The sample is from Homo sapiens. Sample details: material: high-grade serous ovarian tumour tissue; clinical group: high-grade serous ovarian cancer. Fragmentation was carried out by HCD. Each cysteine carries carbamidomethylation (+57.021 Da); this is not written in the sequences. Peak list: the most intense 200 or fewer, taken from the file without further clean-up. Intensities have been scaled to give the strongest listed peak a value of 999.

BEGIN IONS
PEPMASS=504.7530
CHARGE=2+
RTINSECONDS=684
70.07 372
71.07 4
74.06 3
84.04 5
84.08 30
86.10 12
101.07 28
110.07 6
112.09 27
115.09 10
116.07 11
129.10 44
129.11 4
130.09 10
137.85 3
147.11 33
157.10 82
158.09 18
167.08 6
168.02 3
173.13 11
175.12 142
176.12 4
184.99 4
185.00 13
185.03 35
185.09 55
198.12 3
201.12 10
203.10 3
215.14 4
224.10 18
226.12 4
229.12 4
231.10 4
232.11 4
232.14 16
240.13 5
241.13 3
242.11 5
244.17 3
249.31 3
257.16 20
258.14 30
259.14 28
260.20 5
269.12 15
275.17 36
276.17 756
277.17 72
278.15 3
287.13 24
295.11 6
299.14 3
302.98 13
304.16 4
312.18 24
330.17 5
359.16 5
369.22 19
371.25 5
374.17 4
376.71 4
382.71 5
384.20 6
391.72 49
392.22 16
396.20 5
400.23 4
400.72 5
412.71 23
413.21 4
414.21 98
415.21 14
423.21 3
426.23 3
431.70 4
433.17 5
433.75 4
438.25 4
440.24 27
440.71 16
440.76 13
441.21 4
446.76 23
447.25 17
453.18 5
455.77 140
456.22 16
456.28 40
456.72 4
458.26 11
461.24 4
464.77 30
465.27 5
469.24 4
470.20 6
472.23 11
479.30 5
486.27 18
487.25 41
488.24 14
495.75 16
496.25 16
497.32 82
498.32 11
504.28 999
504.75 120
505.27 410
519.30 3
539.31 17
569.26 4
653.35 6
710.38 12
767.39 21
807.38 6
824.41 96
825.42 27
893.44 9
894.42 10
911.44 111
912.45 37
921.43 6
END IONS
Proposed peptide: PSGGGNVQHR - high
Mods: none
Chemical formula: C40H65N17O14
Observed mass: 1007.491 Da
Stretches of unproven order: none
Matched peaks: 175.12 y1, 312.18 y2, 440.24 y3, 539.31 y4, 653.35 y5, 710.38 y6, 767.39 y7, 384.20 y7++, 824.41 y8, 412.71 y8++, 911.44 y9, 185.09 b2, 242.11 b3, 299.14 b4, 470.20 b6, 569.26 b7, 158.09 y1-NH3, 423.21 y3-NH3, 807.38 y8-NH3, 893.44 y9-H2O, 894.42 y9-NH3, 167.08 b2-H2O, 224.10 b3-H2O, 453.18 b6-NH3, 157.10 a2, 495.75 p-H2O++, 504.75 p++, 70.07 imm P, 84.04 imm Q-NH3, 101.07 imm Q, 110.07 imm H, 112.09 imm R-NH3, 129.11 imm R, 71.07 imm P isotope, 176.12 y1 isotope, 413.21 y8++ isotope, 496.25 p-H2O++ isotope, 825.42 y8 isotope, 912.45 y9 isotope